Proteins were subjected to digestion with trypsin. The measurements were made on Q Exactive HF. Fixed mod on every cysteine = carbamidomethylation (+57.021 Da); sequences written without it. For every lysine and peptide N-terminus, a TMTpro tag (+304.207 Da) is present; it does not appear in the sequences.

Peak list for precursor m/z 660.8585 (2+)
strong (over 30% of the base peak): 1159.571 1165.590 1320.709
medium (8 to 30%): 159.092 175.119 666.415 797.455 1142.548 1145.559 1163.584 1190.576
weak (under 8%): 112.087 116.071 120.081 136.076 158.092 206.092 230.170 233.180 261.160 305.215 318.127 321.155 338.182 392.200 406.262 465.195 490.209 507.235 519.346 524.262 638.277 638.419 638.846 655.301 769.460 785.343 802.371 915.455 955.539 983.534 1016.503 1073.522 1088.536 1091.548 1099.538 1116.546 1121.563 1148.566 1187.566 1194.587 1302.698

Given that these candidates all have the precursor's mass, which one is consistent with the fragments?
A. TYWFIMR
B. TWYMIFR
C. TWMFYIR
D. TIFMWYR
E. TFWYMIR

D, i.e. TIFMWYR.

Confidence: 0.99
Identified fragments:
imm. R-NH3: 112.087
imm. F: 120.081
imm. Y: 136.076
y1-NH3+: 158.092
imm. W: 159.092
y1+: 175.119
tag ion: 305.215
y2-NH3+: 321.155
y2+: 338.182
internal IFM: 392.200
b1+: 406.262
internal FMW: 465.195
y3-NH3+: 507.235
b2+: 519.346
y3+: 524.262
y4-NH3+: 638.277
a3+: 638.419
y4+: 655.301
b3+: 666.415
a4+: 769.460
y5-NH3+: 785.343
b4+: 797.455
y5+: 802.371
y6+: 915.455
a5+: 955.539
b5+: 983.534
p+: 1320.709